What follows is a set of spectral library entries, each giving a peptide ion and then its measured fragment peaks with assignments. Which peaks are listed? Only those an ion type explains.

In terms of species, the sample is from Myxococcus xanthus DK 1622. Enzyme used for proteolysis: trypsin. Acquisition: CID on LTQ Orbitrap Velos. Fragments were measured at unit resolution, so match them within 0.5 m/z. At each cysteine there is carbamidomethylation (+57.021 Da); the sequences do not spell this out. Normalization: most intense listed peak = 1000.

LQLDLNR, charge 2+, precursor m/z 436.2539
225.11 88 b2-NH3
242.14 384 b2
289.27 24 y2
355.22 84 b3
356.22 10 b3 13C
402.24 44 y3
403.41 16 y3 13C
470.36 20 b4
517.32 204 y4
613.26 24 y5-NH3
630.41 1000 y5
631.38 265 y5 13C
758.49 25 y6
759.65 13 y6 13C
Confidence in the match: 99%

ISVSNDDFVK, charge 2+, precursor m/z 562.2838
201.25 78 b2
282.25 77 b3-H2O
462.27 161 y8++
501.34 29 b5
508.40 36 y4
553.12 1000 prec-H2O++
737.43 198 y6
738.50 57 y6 13C
824.44 525 y7
825.58 153 y7 13C
923.49 430 y8
924.53 177 y8 13C
959.60 31 b9-H2O
1010.67 186 y9
1011.55 80 y9 13C
Confidence in the match: 99%

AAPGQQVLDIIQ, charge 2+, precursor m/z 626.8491
260.14 192 y2
425.27 162 b5
601.43 420 y5
617.51 1000 prec-H2O++
652.33 295 b7
765.46 560 b8
993.58 546 b10
1106.75 855 b11
Confidence in the match: 99%

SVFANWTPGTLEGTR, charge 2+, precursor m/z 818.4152
333.13 40 y3
462.23 41 y4
575.30 43 y5
687.39 106 b6-H2O
688.32 149 b6-NH3
689.39 35 b6-NH3 13C
705.37 76 b6
706.45 37 b6 13C
788.28 178 b7-H2O
789.36 302 b7-NH3
806.38 162 b7
830.45 1000 y8
831.57 191 y8 13C
931.52 565 y9
932.46 98 y9 13C
1061.55 27 b10
1099.67 37 y10-H2O
1117.60 135 y10
1118.70 57 y10 13C
1231.79 98 y11
1232.75 27 y11 13C
1302.77 31 y12
Confidence in the match: 99%

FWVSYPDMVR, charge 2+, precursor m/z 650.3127
306.19 183 a2
334.22 628 b2
433.34 209 b3
502.29 94 b4-H2O or y4-H2O
520.33 131 y4 or b4
599.45 45 y5-H2O
617.40 767 y5
618.36 74 y5 13C
665.48 82 b5-H2O
683.40 149 b5
684.59 36 b5 13C
780.52 268 y6 or b6
867.56 1000 y7
868.50 199 y7 13C
966.64 929 y8
967.60 190 y8 13C
Confidence in the match: 99%

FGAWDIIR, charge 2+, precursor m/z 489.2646
175.02 119 y1
177.04 97 a2
186.98 46 b2-H2O
205.02 505 b2
258.09 71 b3-H2O
276.09 354 b3
288.19 174 y2
401.28 225 y3
402.26 65 y3 13C
434.19 203 a4
462.19 264 b4
463.14 48 b4 13C
480.17 206 prec-H2O++
516.30 899 y4
517.25 171 y4 13C
559.28 59 b5-H2O
577.21 114 b5
690.43 66 b6
702.40 1000 y5
703.37 308 y5 13C
773.42 673 y6
774.40 239 y6 13C
803.35 78 b7
830.46 448 y7
831.42 147 y7 13C
Confidence in the match: 99%